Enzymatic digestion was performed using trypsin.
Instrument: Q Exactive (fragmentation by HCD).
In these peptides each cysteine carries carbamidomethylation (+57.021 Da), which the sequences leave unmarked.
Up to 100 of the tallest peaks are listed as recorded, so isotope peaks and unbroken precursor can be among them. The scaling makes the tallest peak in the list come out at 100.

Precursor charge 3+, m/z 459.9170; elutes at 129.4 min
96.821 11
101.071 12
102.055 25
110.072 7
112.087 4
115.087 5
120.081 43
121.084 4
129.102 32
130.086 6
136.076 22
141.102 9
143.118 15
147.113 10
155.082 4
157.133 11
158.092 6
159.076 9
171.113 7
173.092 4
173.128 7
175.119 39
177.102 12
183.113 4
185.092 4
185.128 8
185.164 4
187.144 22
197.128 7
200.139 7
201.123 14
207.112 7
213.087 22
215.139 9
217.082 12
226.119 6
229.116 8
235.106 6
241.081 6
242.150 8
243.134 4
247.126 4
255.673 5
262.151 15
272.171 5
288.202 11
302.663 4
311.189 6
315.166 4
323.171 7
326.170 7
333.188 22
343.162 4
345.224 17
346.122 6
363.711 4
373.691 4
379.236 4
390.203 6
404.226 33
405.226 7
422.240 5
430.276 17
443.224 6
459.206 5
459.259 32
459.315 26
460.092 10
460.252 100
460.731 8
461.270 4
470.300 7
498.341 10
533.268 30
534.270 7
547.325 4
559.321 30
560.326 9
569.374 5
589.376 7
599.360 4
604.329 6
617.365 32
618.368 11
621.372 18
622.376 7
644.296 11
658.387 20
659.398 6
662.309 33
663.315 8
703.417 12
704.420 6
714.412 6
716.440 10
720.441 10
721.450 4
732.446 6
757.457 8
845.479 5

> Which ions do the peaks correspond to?
175.119 (y1); 262.151 (y2); 333.188 (y3); 404.226 (y4); 533.268 (y5); 662.309 (y6); 470.300 (b4); 617.365 (b5); 716.440 (b6); 845.479 (b7); 158.092 (y1-NH3); 644.296 (y6-H2O); 599.360 (b5-H2O); 390.203 (int(IEF)); 102.055 (immonium E); 112.087 (immonium R-NH3); 120.081 (immonium F); 121.084 (immonium F 13C); 405.226 (y4 13C); 534.270 (y5 13C); 618.368 (b5 13C); 663.315 (y6 13C)

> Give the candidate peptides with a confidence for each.
- KVIEFVEEAASR (99%)

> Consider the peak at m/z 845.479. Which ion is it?
mz=845.479; ion=b7; description=the first 7 residues (KVIEFVE), charge 1+